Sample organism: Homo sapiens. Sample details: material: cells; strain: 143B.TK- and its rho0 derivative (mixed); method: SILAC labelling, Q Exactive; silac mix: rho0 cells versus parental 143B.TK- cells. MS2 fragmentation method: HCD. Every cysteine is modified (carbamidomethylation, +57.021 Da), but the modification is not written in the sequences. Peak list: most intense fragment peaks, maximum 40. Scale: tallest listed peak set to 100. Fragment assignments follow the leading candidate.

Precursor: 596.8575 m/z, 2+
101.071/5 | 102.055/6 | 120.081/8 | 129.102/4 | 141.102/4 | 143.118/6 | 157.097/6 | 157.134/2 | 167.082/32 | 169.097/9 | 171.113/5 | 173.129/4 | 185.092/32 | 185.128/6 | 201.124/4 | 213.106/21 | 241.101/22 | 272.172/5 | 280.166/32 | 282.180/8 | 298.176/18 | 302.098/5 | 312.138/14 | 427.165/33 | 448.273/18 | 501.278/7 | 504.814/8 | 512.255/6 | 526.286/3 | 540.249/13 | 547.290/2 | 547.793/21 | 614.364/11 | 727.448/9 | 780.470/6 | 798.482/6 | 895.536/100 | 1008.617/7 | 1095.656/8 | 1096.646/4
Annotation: 895.536 -> y8, 185.092 -> b2, 280.166 -> b3-18, 167.082 -> b2-18, 298.176 -> b3, 448.273 -> y8(2+), 614.364 -> y5, 727.448 -> y6, 169.097 -> internal PA, 504.814 -> y9(2+), 1095.656 -> y10, 282.180 -> internal LPA, 1008.617 -> y9, 501.278 -> y4, 780.470 -> y7-18, 798.482 -> y7, 157.097 -> a2, 185.128 -> internal AL, 272.172 -> y2, 101.071 -> imm Q, 173.129 -> internal SL-28, 141.102 -> internal PA-28, 201.124 -> internal SL, 157.134 -> internal AL-28
First choice: PSLPALLTQPR - 99%
Modified residues: none | Elemental formula: C54H93N15O15 | Matched intensity: 66% | Protein: DNA-directed RNA polymerase I subunit RPA1 (POLR1A, O95602) | Protein's organism: Homo sapiens | Measured neutral mass: 1191.700 Da | Residues the ladder does not order: T8-Q9, P10-R11